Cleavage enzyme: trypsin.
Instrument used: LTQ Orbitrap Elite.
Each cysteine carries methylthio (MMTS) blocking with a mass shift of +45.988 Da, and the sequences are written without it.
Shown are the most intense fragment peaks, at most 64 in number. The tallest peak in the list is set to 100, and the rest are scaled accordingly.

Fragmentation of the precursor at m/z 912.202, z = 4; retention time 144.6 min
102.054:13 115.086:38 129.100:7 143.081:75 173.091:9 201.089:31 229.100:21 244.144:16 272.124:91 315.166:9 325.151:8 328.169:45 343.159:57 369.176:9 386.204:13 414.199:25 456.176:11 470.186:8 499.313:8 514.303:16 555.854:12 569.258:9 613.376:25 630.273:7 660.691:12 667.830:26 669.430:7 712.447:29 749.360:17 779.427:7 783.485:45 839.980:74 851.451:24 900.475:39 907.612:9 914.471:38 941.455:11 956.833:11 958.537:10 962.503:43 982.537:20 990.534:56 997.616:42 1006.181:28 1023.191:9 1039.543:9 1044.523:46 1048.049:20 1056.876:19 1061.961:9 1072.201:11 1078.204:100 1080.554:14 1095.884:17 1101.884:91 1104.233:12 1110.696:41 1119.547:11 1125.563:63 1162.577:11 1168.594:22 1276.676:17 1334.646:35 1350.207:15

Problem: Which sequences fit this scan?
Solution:
- AAEAATDMWFSELKDPGM[Oxidation]PEDNILTLAVVNRPK (confidence 98%)

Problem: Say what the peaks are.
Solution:
102.05: immonium E
115.09: a2
143.08: b2
173.09: internal AT
201.09: internal AE
272.12: b3
315.17: a4
325.15: b4-H2O
343.16: b4
386.20: a5
414.20: b5
456.18: internal PEDN
499.31: y9++
555.85: y10++
569.26: internal PEDNI
613.38: y5
630.27: b7
660.69: y18+++
712.45: y6
779.43: y21+++
783.49: y7
839.98: y15++
851.45: y23+++
900.48: y24+++
958.54: y18-CH4SO++
962.50: y25+++
990.53: y18++
997.62: y9
1006.18: y26+++
1039.54: y19-NH3++
1044.52: y27+++
1048.05: y19++
1078.20: y28+++
1101.88: y29+++
1110.70: y10
1125.56: y30+++
1276.68: y23++
1350.21: y24++

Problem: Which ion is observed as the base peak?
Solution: Assignment for m/z 1078.204: y28+++, i.e. the last 28 residues (TDMWFSELKDPGMPEDNILTLAVVNRPK), charge 3+.

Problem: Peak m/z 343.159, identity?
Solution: Peak m/z 343.159 -> b4: the first 4 residues (AAEA), charge 1+.